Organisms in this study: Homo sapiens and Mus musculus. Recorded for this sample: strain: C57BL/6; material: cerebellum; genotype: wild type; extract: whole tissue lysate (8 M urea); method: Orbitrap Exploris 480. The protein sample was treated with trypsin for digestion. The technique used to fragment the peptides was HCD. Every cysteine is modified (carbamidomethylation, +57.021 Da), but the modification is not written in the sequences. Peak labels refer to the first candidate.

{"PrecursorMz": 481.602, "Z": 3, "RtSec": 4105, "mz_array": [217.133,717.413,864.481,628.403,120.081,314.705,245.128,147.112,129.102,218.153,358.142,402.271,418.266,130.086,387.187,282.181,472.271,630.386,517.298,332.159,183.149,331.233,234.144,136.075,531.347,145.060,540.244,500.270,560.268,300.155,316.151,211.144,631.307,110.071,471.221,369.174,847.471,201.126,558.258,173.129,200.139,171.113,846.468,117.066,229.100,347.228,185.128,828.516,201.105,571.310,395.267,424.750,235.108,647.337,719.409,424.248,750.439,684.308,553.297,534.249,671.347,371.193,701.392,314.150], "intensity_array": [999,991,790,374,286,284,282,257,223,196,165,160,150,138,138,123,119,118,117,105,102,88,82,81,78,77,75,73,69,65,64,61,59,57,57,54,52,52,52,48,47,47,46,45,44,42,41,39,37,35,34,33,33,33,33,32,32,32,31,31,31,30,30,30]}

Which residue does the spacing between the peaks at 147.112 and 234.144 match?
The spacing comes out at 87.032. That corresponds to serine (S), residue mass 87.032.

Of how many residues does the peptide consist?
Residues: 14.

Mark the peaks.
y1 +K 147.11, y2 +S 234.14, y3 +L 347.23, y4 +A 418.27, y5 +I 531.35, y6 +P 628.40, y6++ 314.71, y8 +SL 828.52, b2 +GS 145.06, y1-H2O 129.10, y1-NH3 130.09, y4-NH3++ 201.13, b7-H2O 684.31, a2 117.07, PIA internal 282.18, PME internal 358.14, LPIA internal 395.27, PMEIS internal 558.26, PMEISL internal 671.35

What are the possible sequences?
GSPMEISLPIALSK
Certainty: 99%

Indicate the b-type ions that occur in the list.
b2.

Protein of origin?
Leukotriene A-4 hydrolase (LTA4H, P09960, Homo sapiens), residues 84 to 97 (shared; other genes: 1).